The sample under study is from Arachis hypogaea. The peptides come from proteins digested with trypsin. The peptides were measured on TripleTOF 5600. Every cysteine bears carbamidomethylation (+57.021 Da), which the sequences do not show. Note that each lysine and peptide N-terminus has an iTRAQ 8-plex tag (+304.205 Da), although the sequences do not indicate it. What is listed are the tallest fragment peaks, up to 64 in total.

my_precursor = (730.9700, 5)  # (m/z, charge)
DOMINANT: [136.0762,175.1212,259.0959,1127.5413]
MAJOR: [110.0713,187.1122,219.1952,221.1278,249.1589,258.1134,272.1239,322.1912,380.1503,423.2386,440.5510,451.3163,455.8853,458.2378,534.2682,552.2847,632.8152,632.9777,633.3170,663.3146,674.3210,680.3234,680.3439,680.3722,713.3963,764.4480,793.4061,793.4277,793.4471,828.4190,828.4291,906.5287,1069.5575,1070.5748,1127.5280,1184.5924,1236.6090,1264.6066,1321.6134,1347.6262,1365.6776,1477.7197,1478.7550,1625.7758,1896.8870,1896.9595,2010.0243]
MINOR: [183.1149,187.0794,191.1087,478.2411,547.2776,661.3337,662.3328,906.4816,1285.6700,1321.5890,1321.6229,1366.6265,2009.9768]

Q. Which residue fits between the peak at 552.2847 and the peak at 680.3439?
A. The spacing comes out at 128.0592. That corresponds to glutamine (Q), residue mass 128.0586.

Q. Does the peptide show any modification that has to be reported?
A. No.

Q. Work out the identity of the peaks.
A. y1+ at 175.1212 | y2+ at 322.1912 | y3+ at 423.2386 | y4+ at 552.2847 | y5+ at 680.3439 | y6+ at 793.4277 | y8+ at 1069.5575 | y9+ at 1184.5924 | b3+ at 713.3963 | b4+ at 828.4291 | b5++ at 458.2378 | b7+ at 1127.5413 | b8+ at 1264.6066 | b9+++ at 455.8853 | b10+ at 1478.7550 | b11+ at 1625.7758 | b14+ at 1896.8870 | b14+++ at 632.9777 | b15+ at 2009.9768 | y4-H2O+ at 534.2682 | y5-H2O+ at 662.3328 | y5-NH3+ at 663.3146 | b9-H2O+ at 1347.6262 | b9-H2O++ at 674.3210 | b24-NH3++ at 1477.7197 | a8+ at 1236.6090 | int. VGD at 272.1239 | immonium H at 110.0713 | immonium Y at 136.0762 | b14+++ isotope at 633.3170

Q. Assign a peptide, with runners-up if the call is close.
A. RHDDSPDHTIFVGDLAADVTDYLLQETFR
Certainty: firm

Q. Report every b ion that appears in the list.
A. b3, b4, b5, b7, b8, b9, b10, b11, b14 and b15.

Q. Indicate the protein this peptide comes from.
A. RRM domain-containing protein (Ahy_B04g069425, A0A444ZCM0), residues 159 to 187 (other genes whose proteins hold it: 1).